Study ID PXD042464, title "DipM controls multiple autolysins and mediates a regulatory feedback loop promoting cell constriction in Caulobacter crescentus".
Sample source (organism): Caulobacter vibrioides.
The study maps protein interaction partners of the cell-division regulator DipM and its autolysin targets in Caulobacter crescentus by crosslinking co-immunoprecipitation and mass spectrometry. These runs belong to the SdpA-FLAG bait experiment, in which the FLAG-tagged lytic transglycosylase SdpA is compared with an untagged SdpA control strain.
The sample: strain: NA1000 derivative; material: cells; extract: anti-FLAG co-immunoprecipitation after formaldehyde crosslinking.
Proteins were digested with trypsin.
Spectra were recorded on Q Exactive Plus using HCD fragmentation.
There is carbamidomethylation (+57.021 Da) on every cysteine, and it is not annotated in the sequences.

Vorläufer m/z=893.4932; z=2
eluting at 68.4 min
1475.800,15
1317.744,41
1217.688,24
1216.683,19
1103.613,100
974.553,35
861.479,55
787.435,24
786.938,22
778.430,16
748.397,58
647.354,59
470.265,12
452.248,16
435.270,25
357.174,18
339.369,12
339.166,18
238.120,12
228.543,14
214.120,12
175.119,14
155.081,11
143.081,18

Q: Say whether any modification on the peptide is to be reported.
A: No.

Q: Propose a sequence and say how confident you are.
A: AAAPGTTIEILTPDFLR
How sure: almost certain, 99%

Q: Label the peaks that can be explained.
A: b2 = 143.08, int. PG = 155.08, y1 = 175.12, b3 = 214.12, int. PGTT = 357.17, y3 = 435.27, y5 = 647.35, y6 = 748.40, y14-NH3^2 = 778.43, y14^2 = 786.94, y14^2 iso1 = 787.44, y7 = 861.48, y8 = 974.55, y9 = 1103.61, y10 = 1216.68, y10 iso1 = 1217.69, y11 = 1317.74, y13 = 1475.80

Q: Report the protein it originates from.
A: Lipoyl synthase (lipA, B8GW82), residues 154 to 170.